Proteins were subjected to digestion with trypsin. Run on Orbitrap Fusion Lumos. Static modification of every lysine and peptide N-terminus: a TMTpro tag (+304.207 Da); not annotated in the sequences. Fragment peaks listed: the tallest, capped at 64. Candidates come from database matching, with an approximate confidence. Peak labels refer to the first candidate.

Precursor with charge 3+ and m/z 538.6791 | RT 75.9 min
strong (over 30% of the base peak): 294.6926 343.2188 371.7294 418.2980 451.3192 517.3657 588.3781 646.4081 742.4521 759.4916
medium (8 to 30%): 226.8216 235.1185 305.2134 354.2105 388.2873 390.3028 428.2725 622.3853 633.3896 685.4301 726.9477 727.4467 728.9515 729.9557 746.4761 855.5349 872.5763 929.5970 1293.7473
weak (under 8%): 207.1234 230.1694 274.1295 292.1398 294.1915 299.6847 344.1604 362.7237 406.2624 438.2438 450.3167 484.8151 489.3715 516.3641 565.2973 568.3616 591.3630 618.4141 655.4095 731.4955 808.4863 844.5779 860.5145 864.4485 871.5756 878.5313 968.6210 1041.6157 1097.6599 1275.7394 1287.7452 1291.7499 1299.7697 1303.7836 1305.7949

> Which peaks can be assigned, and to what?
b3 = 646.4081 | y1 = 451.3192 | b4 = 759.4916 | b2 = 517.3657 | y2++ = 294.6926 | y4 = 742.4521 | y2 = 588.3781 | y4++ = 371.7294 | b1 = 418.2980 | y3++ = 343.2188 | b6 = 929.5970 | y3 = 685.4301 | b5 = 872.5763 | tag ion = 305.2134 | y5++ = 428.2725 | y5 = 855.5349 | a1 = 390.3028 | PH internal = 235.1185 | a4 = 731.4955 | y6++ = 484.8151 | PH-CO internal = 207.1234 | a5 = 844.5779 | GPH internal = 292.1398 | y7 = 1097.6599 | a3 = 618.4141 | y6 = 968.6210 | a2 = 489.3715

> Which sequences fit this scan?
LVELLGPHK - 0.99

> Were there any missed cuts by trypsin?
The peptide contains none.

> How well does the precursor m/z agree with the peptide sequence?
The calculated m/z is 538.6793, so the error is -0.4 ppm.